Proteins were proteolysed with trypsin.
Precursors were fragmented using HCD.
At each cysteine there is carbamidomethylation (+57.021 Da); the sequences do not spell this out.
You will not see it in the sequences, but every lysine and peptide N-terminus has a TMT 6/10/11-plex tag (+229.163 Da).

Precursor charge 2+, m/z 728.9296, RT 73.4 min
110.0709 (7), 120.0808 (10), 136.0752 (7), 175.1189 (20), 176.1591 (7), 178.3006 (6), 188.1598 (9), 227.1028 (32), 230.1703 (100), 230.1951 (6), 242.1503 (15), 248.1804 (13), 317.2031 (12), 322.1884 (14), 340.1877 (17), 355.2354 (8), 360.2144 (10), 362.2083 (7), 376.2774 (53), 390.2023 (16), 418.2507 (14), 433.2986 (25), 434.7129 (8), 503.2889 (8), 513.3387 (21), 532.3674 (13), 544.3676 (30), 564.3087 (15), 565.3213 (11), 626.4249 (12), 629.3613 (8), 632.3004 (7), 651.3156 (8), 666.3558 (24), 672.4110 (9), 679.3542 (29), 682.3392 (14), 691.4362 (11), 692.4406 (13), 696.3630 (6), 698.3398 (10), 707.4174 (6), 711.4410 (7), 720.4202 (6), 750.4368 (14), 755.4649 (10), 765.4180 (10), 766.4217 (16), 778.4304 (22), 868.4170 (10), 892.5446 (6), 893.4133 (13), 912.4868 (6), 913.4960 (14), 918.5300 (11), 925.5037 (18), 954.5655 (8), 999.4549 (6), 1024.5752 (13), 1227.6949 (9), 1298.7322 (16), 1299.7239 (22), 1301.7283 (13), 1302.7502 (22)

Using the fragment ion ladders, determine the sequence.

Neutral mass 1455.845 Da (precursor m/z 728.9296, 2+).

y series, reading in from the C-terminus, initial value water plus a proton (19.018):
y1 376.2774: +357.2596 = K(+229.16)
y2 433.2986: +57.0212 = G
y3 532.3674: +99.0688 = V
y? 892.5446: +360.1772 = residues left unassigned
Delta (MH+ - last y): 564.31 = residues left unassigned

b-ion ladder, read starting at the N-terminus, from a single proton (1.007):
b1 317.2031: +316.1958 = S with the terminal +229.16
b2 418.2507: +101.0476 = T
b3 565.3213: +147.0706 = F
b5 778.4304: +213.1091 = a gap that could be G + R, or N + V
b6 925.5037: +147.0733 = F
b7 1024.5752: +99.0715 = V
From the last b ion up to MH+ less water: 414.27 = a gap that could be G + K(+229.16)

So far the sequence reads STF(213.1091 Da)FVGK, with masses in place of the unread parts.

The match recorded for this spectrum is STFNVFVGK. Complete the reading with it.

NV weighs 213.111, for the gap of 213.1091.
Its calculated mass is 1455.849 Da, and the precursor gives 1455.845.

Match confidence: almost certain
Peak identities:
  376.28 y1
  433.30 y2
  532.37 y3
  892.54 y6
  317.20 b1
  418.25 b2
  565.32 b3
  778.43 b5
  925.50 b6
  1024.58 b7
  750.44 a5
  720.42 precursor-NH3^2+
  120.08 immonium F
  230.17 whole tag